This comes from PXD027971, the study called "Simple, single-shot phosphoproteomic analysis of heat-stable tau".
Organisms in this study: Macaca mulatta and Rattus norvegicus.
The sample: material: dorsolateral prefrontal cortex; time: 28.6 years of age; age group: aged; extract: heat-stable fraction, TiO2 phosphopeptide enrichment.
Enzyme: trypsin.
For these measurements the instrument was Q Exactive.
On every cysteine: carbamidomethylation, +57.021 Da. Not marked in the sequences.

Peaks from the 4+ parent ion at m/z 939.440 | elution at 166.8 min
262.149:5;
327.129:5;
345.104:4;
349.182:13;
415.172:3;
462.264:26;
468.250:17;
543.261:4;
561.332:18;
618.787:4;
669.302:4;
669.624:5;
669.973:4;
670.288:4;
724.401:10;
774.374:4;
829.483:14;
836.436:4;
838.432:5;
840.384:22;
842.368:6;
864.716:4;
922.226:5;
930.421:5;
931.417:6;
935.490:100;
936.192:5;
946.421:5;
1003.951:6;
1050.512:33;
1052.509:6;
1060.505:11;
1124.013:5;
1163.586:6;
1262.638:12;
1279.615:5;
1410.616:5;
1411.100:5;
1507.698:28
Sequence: HGGYKPSDEHKTDLNPDNLQGGDDLDPNYVLSSR at M+1, 0.70 / HGGYKPSDEHKTDLNPDN(+0.98)LQGGDDLDPNYVLSSR, 0.15
Ions assigned for the first candidate: y2 (262.15), internal-NPD (327.13), internal-GGDD (345.10), y3 (349.18), b4 (415.17), y4 (462.26), y8^2 (468.25), b5 (543.26), y5 (561.33), b11^2 (618.79), b18^3 (669.30), y6 (724.40), b14-18^2 (774.37), y7 (838.43), b15^2 (840.38), b8 (842.37), y8 (935.49), b17^2 (946.42), y9 (1050.51), b20^2 (1124.01), y10 (1163.59), y14 (1507.70)